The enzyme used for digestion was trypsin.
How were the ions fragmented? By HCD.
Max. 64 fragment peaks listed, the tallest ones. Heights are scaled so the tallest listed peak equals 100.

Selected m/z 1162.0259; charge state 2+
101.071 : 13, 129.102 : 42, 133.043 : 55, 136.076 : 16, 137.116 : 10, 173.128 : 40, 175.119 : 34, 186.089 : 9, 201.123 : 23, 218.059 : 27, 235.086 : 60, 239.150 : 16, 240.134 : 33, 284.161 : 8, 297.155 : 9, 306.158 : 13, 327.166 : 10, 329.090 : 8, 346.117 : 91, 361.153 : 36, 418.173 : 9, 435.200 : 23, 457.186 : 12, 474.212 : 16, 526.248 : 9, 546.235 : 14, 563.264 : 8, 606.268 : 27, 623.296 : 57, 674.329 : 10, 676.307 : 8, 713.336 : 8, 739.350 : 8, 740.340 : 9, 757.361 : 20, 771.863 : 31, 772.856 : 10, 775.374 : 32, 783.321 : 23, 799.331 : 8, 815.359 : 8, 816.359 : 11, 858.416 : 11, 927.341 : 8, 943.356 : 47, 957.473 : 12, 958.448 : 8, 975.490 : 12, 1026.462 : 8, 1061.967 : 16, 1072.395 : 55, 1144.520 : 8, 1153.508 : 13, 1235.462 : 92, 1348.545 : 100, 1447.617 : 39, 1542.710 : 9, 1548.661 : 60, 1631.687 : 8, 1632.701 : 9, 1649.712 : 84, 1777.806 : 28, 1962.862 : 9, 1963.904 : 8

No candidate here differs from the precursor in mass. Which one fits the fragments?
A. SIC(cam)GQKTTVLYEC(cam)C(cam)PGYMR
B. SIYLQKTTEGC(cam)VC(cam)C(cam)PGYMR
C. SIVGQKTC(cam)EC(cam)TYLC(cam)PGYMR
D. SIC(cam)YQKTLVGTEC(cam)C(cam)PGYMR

Best fit: A
Matched b and y ion counts: 22 for A, 8 for B, 7 for C and 11 for D.

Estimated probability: 99%
Matched peaks: y1 (175.119), y2 (306.158), y4 (526.248), y5 (623.296), y6 (783.321), y7 (943.356), y8 (1072.395), y9 (1235.462), y10 (1348.545), y11 (1447.617), y12 (1548.661), y13 (1649.712), y14 (1777.806), y16 (1962.862), y17++ (1061.967), b2 (201.123), b3 (361.153), b4 (418.173), b5 (546.235), b6 (674.329), b7 (775.374), b9 (975.490), y5-NH3 (606.268), y13-H2O (1631.687), y13-NH3 (1632.701), y13-H2O++ (816.359), b7-H2O (757.361), b8-H2O (858.416), b9-H2O (957.473), a2 (173.128), parent-NH3++ (1153.508), int GQ (186.089), int C(cam)G (218.059), int C(cam)GQ (346.117), int C(cam)GQK (474.212), Imm-Q (101.071), Imm-C(cam) (133.043), Imm-Y (136.076)